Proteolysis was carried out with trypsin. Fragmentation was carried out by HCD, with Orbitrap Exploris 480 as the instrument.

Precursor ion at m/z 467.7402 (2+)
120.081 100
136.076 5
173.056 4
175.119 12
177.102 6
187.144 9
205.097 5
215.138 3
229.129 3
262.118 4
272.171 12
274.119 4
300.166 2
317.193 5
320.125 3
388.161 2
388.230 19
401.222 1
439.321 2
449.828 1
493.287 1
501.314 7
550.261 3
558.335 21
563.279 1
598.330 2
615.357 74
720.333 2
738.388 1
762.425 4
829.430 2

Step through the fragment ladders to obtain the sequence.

With m/z 467.7402 and charge 2+, the precursor has a neutral mass of 933.466 Da.

The y-ion series, read from the C-terminus, with a start of 19.018 (water plus a proton):
y1 175.119: +156.101 = R
y3 317.193: +142.074 = maybe A + A
y4 388.230: +71.037 = A
y5 501.314: +113.084 = L/I
y6 558.335: +57.021 = G
y7 615.357: +57.022 = G
y8 762.425: +147.068 = F
How far from the last y ion to MH+? 172.05 = a gap, perhaps D + G

Reading from the N-terminal end, the b series starts at a proton (1.007):
b2 173.056: +172.049 = a gap, perhaps D + G
b3 320.125: +147.069 = F

Together the steps give [gap 172.049]FGGLA[gap 142.074]R, with each open stretch written as its mass. Mass does not tell L from I, so L stands for either.

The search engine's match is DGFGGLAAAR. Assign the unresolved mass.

Gap 172.049 -> DG (172.048)
Gap 142.074 -> AA (142.074)
Calculated mass 933.467 Da; observed 933.466 Da.

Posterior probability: 0.99
Fragment matches: immonium F 120.081, y7 615.357, y6 558.335, y4 388.230, y1 175.119, y5 501.314, internal-GF-CO 177.102, y3 317.193, internal-GF 205.097, b2 173.056, y8 762.425, internal-GFG 262.118, b3 320.125, y2-NH3 229.129, y3-NH3 300.166, y7-NH3 598.330